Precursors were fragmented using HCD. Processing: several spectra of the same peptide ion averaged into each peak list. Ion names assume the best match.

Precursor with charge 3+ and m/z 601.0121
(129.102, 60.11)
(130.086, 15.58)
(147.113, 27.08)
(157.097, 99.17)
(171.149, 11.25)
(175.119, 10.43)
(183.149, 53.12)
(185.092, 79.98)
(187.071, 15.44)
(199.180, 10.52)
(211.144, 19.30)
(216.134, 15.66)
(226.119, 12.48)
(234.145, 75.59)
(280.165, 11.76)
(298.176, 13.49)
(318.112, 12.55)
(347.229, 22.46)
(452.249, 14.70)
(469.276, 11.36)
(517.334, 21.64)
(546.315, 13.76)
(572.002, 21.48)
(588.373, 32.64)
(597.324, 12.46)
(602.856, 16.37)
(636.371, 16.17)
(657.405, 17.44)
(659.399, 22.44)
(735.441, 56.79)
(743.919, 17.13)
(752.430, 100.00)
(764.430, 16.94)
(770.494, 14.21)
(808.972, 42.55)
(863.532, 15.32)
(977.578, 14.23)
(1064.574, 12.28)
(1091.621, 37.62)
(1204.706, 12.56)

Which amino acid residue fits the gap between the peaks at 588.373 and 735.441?
The match is phenylalanine (F): gap 147.068, residue mass 147.068.

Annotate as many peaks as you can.
147.113 [y1 +K] | 234.145 [y2 +S] | 347.229 [y3 +I] | 517.334 [y5 +GL] | 588.373 [y6 +A] | 735.441 [y7 +F] | 863.532 [y8 +K] | 977.578 [y9 +N] | 1091.621 [y10 +N] | 546.315 [y10^2+] | 1204.706 [y11 +I] | 602.856 [y11^2+] | 659.399 [y12^2+ +L] | 752.430 [y14^2+ +GE] | 808.972 [y15^2+ +I] | 572.002 [y16^3+ +P] | 185.092 [b2 +SP] | 298.176 [b3 +I] | 597.324 [b6 +GEL] | 129.102 [y1-H2O] | 130.086 [y1-NH3] | 216.134 [y2-H2O] | 743.919 [y14-NH3^2+] | 280.165 [b3-H2O] | 157.097 [a2] | 183.149 [internal-PI-CO] | 187.071 [internal-GE] | 211.144 [internal-PI]

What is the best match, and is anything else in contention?
SPIGELINNKFAGLISK
Estimated probability: 0.99
Close rivals: none